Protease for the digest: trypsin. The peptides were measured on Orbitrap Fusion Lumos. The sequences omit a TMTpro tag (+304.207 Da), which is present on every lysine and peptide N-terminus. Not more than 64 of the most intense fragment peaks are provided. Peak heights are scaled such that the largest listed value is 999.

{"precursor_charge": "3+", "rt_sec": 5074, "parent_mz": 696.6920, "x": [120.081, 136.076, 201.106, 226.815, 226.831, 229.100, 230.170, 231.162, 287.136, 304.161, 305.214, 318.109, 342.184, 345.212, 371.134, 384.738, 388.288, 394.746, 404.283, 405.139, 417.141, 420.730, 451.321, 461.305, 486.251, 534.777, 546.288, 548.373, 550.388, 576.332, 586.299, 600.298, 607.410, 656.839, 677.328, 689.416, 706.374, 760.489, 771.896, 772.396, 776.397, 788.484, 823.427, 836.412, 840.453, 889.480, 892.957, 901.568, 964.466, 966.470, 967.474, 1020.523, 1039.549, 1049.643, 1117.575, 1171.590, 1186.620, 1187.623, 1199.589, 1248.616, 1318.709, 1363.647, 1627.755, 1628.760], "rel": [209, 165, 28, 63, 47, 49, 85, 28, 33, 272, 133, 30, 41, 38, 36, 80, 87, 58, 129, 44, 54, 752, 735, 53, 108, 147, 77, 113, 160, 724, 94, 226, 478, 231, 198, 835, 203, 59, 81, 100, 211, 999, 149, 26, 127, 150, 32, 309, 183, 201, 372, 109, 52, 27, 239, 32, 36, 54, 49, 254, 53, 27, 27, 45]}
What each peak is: 304.161 y2 +ER, 546.288 y4 +LE, 677.328 y5 +M, 776.397 y6 +V, 889.480 y7 +L, 1020.523 y8 +M, 1117.575 y9 +P, 1248.616 y10 +M, 1363.647 y11 +D, 1627.755 y13 +YT, 231.162 b1²⁺ +R, 840.453 b4 +YTD, 420.730 b4²⁺, 486.251 b5²⁺ +M, 534.777 b6²⁺ +P, 1199.589 b7 +M, 600.298 b7²⁺, 656.839 b8²⁺ +L, 706.374 b9²⁺ +V, 771.896 b10²⁺ +M, 892.957 b12²⁺ +LE, 287.136 y2-NH3, 823.427 b4-NH3, 1171.590 a7, 342.184 int(PML), 136.076 Imm-Y, 305.214 whole tag, 772.396 b10²⁺ 13C, 1628.760 y13 13C
Sequences that fit:
- RYTDMPMLVMLEER: 99%
Mods: only the fixed ones | Calculated monoisotopic mass: 2087.0538 Da | Precursor mass error: +0.2 ppm | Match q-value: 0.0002 | Neutral mass: 2087.054 Da